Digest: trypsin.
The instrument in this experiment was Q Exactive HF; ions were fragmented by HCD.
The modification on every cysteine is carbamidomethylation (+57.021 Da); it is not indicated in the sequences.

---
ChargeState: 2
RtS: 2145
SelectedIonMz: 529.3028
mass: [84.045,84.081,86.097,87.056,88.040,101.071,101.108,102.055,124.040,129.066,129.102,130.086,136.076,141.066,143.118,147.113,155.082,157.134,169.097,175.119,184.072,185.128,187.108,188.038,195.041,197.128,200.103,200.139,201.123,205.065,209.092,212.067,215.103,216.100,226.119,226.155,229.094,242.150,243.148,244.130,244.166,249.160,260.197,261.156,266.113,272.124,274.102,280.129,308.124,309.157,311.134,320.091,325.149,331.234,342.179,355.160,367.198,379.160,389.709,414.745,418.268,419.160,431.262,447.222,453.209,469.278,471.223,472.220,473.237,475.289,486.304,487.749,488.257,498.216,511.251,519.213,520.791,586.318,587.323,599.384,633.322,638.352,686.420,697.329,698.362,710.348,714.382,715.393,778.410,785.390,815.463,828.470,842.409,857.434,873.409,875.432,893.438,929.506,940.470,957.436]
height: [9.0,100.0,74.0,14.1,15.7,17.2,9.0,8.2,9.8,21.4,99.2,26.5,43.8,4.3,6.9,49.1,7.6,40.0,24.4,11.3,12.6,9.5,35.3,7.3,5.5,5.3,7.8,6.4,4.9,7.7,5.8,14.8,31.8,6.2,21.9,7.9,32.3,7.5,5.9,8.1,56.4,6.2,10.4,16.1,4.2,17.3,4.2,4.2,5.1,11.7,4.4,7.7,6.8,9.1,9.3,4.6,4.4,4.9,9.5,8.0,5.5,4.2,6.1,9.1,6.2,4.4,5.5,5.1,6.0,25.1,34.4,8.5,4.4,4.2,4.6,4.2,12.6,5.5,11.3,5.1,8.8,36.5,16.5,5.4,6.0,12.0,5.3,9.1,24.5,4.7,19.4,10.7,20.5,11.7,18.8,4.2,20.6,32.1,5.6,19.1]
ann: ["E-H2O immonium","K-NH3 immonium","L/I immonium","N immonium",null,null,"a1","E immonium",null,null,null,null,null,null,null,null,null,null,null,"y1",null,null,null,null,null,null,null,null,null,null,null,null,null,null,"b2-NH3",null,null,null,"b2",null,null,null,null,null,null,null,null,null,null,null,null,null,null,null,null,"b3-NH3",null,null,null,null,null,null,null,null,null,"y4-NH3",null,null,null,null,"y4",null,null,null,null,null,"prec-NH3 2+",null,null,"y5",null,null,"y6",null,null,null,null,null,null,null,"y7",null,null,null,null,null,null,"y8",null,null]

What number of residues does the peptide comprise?
A total of 9 residues.

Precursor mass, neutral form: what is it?
Mass (neutral) 1056.591 Da, computed as (m/z − 1.00728) × 2.

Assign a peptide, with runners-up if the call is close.
KNESIPLTR
Confidence in the match: 99%
Further peaks fit a co-eluting peptide: VDGM[Oxidation]YGSAIK/2 at m/z 528.75, with y1 147.113, b2 215.103, y2 260.197, b3 272.124, y3 331.234, y4 418.268, b4 419.160, y5 475.289, y6 638.352, y7 785.390, y8 842.409, y9 957.436